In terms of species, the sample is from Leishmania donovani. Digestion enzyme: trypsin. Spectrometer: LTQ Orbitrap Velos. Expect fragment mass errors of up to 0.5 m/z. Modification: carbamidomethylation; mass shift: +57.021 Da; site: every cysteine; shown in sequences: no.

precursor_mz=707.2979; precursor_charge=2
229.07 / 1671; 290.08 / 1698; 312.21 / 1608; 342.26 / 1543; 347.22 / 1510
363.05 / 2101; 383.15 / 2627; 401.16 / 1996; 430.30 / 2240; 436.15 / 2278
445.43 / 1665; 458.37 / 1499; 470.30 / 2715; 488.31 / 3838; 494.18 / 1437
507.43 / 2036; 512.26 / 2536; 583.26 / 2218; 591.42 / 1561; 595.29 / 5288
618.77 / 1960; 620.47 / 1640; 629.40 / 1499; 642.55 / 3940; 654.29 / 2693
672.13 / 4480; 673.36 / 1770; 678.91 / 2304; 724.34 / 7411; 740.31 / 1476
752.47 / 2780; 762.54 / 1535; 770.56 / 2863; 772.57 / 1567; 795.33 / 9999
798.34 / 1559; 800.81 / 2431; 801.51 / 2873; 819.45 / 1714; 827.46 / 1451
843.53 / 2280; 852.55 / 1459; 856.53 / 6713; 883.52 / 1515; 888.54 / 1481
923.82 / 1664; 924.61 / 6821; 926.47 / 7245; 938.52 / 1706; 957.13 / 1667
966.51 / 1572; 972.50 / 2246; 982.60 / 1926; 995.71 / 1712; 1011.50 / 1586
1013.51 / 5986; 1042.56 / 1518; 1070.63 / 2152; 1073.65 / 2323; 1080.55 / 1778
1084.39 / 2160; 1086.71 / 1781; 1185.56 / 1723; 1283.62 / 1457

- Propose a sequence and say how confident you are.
  1. DLTASMAECMER (confidence 0.99)

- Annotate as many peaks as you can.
  795.33	y6+
724.34	y5+
926.47	y7+
1013.51	y8+
595.29	y4+
488.31	b5+
470.30	b5-H2O+
1084.39	y9+
507.43	y8++
401.16	b4+
1185.56	y10+
819.45	b8+
229.07	b2+
312.21	b3-H2O+

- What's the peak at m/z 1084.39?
  The peak at m/z 1084.39 belongs to y9+, i.e. the last 9 residues (ASMAECMER), charge 1+.

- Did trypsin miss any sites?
  Missed cleavages: none.

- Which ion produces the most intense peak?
  m/z 795.33 = y6+; the last 6 residues (AECMER), charge 1+.